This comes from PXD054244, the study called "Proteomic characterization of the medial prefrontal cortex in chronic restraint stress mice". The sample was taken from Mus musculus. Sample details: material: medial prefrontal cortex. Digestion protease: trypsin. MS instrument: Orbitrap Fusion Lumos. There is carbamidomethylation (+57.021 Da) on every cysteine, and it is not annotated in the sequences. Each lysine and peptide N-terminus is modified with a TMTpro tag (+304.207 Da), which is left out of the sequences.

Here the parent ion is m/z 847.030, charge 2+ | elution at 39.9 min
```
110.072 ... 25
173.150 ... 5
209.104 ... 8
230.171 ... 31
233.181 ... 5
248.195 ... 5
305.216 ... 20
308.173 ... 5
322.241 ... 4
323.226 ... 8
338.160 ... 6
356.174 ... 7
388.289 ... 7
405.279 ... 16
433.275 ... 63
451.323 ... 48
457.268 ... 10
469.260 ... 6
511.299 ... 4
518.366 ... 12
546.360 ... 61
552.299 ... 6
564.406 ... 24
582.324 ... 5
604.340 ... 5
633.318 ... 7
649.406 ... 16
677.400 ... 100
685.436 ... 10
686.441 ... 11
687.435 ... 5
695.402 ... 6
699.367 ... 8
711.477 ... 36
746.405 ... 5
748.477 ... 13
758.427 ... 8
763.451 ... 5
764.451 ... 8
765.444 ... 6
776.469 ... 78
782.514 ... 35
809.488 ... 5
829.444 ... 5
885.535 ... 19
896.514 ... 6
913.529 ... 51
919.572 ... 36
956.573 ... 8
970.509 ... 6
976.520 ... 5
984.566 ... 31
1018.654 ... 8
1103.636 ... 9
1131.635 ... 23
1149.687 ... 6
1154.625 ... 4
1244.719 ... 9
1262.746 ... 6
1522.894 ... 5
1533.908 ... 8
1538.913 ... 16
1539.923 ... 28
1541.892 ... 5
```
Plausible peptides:
  NYLLSLPHK (low, 45%)
Neutral mass: 1692.045 Da
Labelled peaks:
m/z 677.400: b3-H2O
m/z 451.323: y1
m/z 110.072: imm H
m/z 305.216: intact tag
m/z 685.436: y3
m/z 695.402: b3
m/z 582.324: b2